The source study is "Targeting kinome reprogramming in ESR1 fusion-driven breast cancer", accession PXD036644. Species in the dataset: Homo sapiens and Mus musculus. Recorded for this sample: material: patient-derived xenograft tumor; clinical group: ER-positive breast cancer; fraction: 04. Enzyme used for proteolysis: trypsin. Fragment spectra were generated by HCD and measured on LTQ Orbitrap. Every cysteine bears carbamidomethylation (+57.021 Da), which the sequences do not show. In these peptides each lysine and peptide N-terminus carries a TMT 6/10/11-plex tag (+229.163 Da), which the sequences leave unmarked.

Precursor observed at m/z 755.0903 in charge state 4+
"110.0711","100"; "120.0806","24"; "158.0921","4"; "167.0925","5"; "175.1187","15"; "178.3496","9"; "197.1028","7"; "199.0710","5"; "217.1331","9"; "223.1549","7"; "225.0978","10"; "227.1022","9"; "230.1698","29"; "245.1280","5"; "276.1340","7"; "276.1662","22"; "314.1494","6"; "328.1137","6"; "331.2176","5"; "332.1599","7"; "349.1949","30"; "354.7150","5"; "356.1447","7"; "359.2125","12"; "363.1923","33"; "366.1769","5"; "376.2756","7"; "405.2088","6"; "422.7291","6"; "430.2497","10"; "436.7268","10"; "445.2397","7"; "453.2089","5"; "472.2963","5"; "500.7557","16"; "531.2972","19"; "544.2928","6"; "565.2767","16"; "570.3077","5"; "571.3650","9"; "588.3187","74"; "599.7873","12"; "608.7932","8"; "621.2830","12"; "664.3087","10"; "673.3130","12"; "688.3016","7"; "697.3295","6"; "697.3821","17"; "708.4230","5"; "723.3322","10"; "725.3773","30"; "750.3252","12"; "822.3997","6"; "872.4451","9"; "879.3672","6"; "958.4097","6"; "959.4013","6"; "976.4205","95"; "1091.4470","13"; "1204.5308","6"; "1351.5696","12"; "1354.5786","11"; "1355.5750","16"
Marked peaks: y1 = 175.1187, y2 = 276.1662, y3 = 405.2088, y5 = 621.2830, y6 = 750.3252, y7 = 879.3672, y8 = 976.4205, y9 = 1091.4470, y10 = 1204.5308, b1 = 359.2125, b2 = 430.2497, b3 = 531.2972, b4 = 588.3187, b5 = 725.3773, b5^2+ = 363.1923, b6 = 872.4451, b6^2+ = 436.7268, b7^2+ = 500.7557, b8^2+ = 565.2767, b9^2+ = 608.7932, b10^2+ = 673.3130, y1-17 = 158.0921, y8-18 = 958.4097, y8-17 = 959.4013, b4-18 = 570.3077, b9-18^2+ = 599.7873, b10-18^2+ = 664.3087, a1 = 331.2176, a5 = 697.3821, int. SH-28 = 197.1028, int. PF-28 = 217.1331, int. SH = 225.0978, int. EP = 227.1022, int. PF = 245.1280, int. FQ = 276.1340, int. PFS-18 = 314.1494, int. PFS = 332.1599, int. PEE = 356.1447, int. HID = 366.1769, int. SHID = 453.2089, int. PFSHID = 697.3295, immonium H = 110.0711, immonium F = 120.0806, intact tag = 230.1698
Match: EATGHFQESEPFSHIDPEESEETR (very strong)
Modifications: only the fixed ones
Elemental formula: C126[13C]4H190N33[15N]O49
Monoisotopic mass: 3016.3525 Da
Cleavages seen: 19 of 23
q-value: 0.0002
From protein: Condensin complex subunit 1 (NCAPD2, Q15021)
Location: 538-561
Species: Homo sapiens
Precursor neutral mass: 3016.332 Da
Residues the ladder does not order: P11-H14, S20-E21